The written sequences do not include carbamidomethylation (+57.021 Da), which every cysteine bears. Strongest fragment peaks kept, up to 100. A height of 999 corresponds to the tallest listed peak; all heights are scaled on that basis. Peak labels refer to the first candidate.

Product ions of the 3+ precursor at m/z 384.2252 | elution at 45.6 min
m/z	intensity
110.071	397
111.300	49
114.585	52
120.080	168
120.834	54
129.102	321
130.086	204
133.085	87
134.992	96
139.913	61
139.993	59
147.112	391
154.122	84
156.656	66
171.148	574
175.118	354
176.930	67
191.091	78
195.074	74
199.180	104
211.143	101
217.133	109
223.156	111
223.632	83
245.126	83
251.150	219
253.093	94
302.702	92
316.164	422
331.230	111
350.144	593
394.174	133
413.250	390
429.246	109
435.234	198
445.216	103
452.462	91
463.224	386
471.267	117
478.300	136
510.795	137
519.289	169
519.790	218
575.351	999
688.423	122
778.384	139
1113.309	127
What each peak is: imm(H) 110.071, imm(F) 120.080, y1-18 129.102, y1-17 130.086, y1 147.112, b2 211.143, internal PFA 316.164, y3 331.230, internal PDH 350.144, y7^2+ 413.250, internal LPFA 429.246, a4 435.234, b4-18 445.216, b4 463.224, y4 478.300, y9^2+ 519.289, y9^2+ 13C 519.790, y5 575.351
Best hit: IPDHLPFALK
Posterior probability: 0.99
Calculated mass: 1149.6546 Da
Bonds covered: 8 of 9
Protein's organism: Homo sapiens
Observed mass: 1149.654 Da

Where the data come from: This one is from Homo sapiens. The peptides result from digestion with trypsin. These are HCD spectra.